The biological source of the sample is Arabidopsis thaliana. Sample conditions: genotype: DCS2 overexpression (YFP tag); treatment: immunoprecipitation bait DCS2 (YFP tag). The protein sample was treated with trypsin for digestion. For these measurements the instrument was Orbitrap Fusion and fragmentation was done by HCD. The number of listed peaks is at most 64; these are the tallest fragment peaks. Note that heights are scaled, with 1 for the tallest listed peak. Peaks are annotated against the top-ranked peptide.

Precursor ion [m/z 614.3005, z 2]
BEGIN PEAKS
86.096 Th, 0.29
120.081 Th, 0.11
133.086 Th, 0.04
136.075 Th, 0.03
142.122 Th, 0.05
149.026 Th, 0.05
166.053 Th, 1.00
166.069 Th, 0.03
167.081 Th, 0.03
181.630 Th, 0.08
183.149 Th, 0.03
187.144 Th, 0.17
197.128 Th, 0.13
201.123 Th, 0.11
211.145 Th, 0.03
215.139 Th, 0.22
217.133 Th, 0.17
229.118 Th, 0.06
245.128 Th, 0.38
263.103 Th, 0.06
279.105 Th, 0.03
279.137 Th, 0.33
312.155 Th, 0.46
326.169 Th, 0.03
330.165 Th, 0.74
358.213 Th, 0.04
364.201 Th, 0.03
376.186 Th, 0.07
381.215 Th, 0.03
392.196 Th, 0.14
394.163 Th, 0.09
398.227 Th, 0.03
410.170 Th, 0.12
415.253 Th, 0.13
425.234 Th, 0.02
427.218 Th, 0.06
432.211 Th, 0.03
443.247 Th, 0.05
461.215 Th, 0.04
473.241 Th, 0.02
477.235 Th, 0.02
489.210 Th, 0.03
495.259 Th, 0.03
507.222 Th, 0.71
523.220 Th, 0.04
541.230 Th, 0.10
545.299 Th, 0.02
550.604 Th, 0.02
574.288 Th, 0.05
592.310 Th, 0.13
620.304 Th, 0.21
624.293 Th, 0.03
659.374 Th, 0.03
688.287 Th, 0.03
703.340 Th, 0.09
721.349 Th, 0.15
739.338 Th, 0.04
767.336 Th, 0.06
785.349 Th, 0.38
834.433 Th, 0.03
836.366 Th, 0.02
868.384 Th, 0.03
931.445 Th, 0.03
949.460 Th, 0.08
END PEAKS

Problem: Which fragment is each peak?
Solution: L/I immonium = 86.096 | F immonium = 120.081 | y1 = 166.053 | LP-CO internal = 183.149 | a2 = 187.144 | b2-H2O = 197.128 | DL-CO internal = 201.123 | LP internal = 211.145 | b2 = 215.139 | PF-CO internal = 217.133 | DL internal = 229.118 | PF internal = 245.128 | FD internal = 263.103 | y2 = 279.137 | b3-H2O = 312.155 | DLP internal = 326.169 | b3 = 330.165 | LPF internal = 358.213 | FDL internal = 376.186 | PFF internal = 392.196 | y3 = 394.163 | FFD internal = 410.170 | a4 = 415.253 | b4-H2O = 425.234 | TDLP internal = 427.218 | b4 = 443.247 | DLPF internal = 473.241 | y4-CH4SO = 477.235 | PFFD internal = 507.222 | y4-H2O = 523.220 | y4 = 541.230 | PFFDL internal = 620.304 | y5 = 688.287 | y6-CH4SO = 721.349 | y6-H2O = 767.336 | y6 = 785.349 | b7 = 834.433 | b8-H2O = 931.445 | b8 = 949.460

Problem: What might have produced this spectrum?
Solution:
- LTDLPFFDLM[Oxidation] (prob. 99%)

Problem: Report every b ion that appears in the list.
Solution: b2, b3, b4, b7 and b8.

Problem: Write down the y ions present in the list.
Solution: y1, y2, y3, y4, y5 and y6.

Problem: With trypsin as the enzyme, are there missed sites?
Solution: Count: 0.

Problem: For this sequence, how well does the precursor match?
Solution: The deviation from the calculated m/z of 614.3019 is -2.3 ppm.